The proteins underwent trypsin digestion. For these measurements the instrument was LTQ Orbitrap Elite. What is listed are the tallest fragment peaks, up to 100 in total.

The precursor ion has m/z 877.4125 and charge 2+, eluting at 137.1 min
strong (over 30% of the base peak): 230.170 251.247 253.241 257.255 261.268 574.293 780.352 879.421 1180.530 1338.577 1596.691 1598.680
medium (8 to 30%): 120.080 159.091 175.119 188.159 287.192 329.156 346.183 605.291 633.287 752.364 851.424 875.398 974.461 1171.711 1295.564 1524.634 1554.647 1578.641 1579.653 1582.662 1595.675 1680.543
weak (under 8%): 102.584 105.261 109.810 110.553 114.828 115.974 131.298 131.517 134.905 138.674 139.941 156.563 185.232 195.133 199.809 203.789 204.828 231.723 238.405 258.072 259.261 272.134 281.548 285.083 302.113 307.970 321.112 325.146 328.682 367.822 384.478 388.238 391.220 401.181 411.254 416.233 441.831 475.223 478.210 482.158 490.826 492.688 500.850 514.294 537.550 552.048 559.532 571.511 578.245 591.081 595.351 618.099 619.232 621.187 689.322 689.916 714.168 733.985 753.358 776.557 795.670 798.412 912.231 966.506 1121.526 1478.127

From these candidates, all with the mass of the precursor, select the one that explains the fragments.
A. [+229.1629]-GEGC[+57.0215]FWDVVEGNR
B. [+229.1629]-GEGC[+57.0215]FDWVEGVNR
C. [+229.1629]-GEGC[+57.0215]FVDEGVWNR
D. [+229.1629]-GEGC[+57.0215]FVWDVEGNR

Candidate D. The matched b and y ions number 12 for A, 10 for B, 11 for C and 15 for D.

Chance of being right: 99%
Assigned peaks: 120.080: imm F, 159.091: imm W, 175.119: y1+, 230.170: cleaved tag, 272.134: y2-NH3+, 287.192: b1+, 329.156: y3-NH3+, 346.183: y3+, 388.238: a2+, 401.181: int. VWD, 416.233: b2+, 475.223: y4+, 574.293: y5+, 605.291: a4+, 633.287: b4+, 689.322: y6+, 780.352: b5+, 851.424: a6+, 875.398: y7+, 879.421: b6+, 974.461: y8+, 1121.526: y9+, 1180.530: b8+, 1338.577: y11+